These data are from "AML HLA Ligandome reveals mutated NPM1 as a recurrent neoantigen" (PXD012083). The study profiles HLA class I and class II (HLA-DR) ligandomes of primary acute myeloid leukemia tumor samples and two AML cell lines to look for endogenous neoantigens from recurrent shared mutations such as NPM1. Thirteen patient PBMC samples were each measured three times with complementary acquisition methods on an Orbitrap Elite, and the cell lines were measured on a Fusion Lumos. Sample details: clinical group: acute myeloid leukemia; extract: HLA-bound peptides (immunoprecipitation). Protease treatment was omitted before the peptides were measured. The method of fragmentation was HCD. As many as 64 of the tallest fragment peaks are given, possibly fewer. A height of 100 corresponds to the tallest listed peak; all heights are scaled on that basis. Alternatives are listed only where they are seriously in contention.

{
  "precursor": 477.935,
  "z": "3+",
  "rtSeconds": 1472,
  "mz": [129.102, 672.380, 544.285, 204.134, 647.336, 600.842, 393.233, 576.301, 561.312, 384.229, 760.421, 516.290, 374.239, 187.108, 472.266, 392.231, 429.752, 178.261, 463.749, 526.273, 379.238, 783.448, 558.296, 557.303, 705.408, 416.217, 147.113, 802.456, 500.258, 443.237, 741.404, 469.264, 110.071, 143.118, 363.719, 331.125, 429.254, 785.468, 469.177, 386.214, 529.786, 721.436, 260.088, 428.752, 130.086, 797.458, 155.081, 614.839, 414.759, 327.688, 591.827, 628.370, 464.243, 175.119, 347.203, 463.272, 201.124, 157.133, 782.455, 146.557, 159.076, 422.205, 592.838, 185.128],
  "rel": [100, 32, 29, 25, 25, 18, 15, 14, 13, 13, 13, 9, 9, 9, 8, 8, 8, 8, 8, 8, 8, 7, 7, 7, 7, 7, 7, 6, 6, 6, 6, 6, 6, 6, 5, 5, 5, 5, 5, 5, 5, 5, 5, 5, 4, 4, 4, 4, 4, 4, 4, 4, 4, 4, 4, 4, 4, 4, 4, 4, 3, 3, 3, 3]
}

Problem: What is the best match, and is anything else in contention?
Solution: RTQGTKIASDGLKG (confidence 99%)

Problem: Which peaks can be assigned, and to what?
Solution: 204.134 (y2); 374.239 (y4); 576.301 (y6); 647.336 (y7); 760.421 (y8); 386.214 (b3); 443.237 (b4); 544.285 (b5); 672.380 (b6); 785.468 (b7); 393.233 (b7++); 428.752 (b8++); 472.266 (b9++); 529.786 (b10++); 558.296 (b11++); 614.839 (b12++); 187.108 (y2-NH3); 526.273 (b5-H2O); 327.688 (b6-H2O++); 384.229 (b7-H2O++); 463.272 (b9-H2O++); 516.290 (a5); 157.133 (internal IA-CO); 159.076 (internal GT); 185.128 (internal IA); 260.088 (internal SDG); 331.125 (internal ASDG)

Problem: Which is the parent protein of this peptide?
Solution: Small ribosomal subunit protein eS1 (RPS3A, P61247), residues 51 to 64.

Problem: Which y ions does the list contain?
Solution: y2, y4, y6, y7 and y8.

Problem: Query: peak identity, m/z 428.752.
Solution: m/z 428.752 is labelled b8++, which refers to the first 8 residues (RTQGTKIA), charge 2+.